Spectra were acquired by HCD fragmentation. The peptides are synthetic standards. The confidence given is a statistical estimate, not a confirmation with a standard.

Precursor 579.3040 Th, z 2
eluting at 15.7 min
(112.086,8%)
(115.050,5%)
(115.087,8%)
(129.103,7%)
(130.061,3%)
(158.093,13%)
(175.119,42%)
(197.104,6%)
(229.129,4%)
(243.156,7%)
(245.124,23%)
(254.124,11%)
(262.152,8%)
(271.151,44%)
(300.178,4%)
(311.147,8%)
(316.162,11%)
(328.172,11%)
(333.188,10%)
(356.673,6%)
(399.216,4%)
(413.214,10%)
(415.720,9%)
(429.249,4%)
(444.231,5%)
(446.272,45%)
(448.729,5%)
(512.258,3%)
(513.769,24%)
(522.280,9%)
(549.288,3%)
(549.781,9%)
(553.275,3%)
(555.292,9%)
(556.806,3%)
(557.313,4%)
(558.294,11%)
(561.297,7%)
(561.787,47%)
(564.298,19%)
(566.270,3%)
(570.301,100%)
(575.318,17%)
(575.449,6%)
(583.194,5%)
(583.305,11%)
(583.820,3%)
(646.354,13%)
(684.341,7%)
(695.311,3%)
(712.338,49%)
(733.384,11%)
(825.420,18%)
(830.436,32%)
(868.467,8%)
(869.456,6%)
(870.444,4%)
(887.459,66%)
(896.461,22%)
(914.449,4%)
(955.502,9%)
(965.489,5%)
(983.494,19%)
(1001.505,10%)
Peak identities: 175.12 y1 | 262.15 y2 | 333.19 y3 | 446.27 y4 | 575.32 y5 | 646.35 y6 | 733.38 y7 | 830.44 y8 | 415.72 y8^2+ | 887.46 y9 | 444.23 y9^2+ | 522.28 y10^2+ | 115.05 b2 | 271.15 b3 | 328.17 b4 | 512.26 b6 | 712.34 b8 | 356.67 b8^2+ | 825.42 b9 | 413.21 b9^2+ | 896.46 b10 | 448.73 b10^2+ | 983.49 b11 | 158.09 y1-17 | 245.12 y2-17 | 316.16 y3-17 | 429.25 y4-17 | 558.29 y5-17 | 869.46 y9-18 | 513.77 y10-17^2+ | 254.12 b3-17 | 311.15 b4-17 | 566.27 b7-17 | 695.31 b8-17 | 965.49 b11-18 | 243.16 a3 | 300.18 a4 | 684.34 a8 | 868.47 a10 | 955.50 a11 | 570.30 precursor-18^2+ | 112.09 immonium R-17
First choice: GGRGPSAELASR [0.99]
Modifications: none
Calculated monoisotopic mass: 1156.5949 Da
Precursor error: -1.2 ppm
Bond coverage: 10 of 11
Order not fixed by the main ion series: none